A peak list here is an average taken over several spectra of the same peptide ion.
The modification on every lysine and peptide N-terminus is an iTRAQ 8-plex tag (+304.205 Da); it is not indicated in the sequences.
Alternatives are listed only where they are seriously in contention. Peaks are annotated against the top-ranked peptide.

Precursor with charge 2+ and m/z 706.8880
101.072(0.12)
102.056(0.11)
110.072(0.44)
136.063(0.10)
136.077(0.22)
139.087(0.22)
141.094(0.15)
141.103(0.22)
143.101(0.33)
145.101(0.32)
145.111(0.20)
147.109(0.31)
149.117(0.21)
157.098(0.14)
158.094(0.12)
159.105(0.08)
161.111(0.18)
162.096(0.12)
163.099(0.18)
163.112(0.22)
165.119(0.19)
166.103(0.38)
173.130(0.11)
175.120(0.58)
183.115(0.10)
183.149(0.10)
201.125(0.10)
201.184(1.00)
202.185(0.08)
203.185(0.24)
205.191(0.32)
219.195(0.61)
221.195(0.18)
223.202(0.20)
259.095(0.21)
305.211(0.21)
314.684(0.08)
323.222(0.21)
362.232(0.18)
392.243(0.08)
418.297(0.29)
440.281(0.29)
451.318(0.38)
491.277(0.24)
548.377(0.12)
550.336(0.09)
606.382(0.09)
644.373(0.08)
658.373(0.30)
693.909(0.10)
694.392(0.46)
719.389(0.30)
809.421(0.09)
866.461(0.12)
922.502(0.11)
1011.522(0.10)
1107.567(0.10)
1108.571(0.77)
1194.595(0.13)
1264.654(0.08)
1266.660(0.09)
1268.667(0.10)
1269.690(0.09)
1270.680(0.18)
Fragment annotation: 102.056: imm E; 158.094: y1-NH3+; 175.120: y1+; 305.211: intact tag; 362.232: b1+; 491.277: b2+; 694.392: y6+; 719.389: b4+; 809.421: y7+; 866.461: b5+; 922.502: y8+; 1107.567: b8-H2O+
Interpretation: GELDFTASLR
Match confidence: 99%
Next best: none found
Mods: only the fixed ones
Chemical formula: C55[13C]7H101N16[15N]O20
Calculated mass: 1411.7614 Da
Explained intensity: 19%
Protein match: Phosphoserine phosphatase (serB, P0AGB0)
Stretches of unproven order: T6-L9

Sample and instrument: Source species: Escherichia coli. For these spectra the fragmentation method was HCD.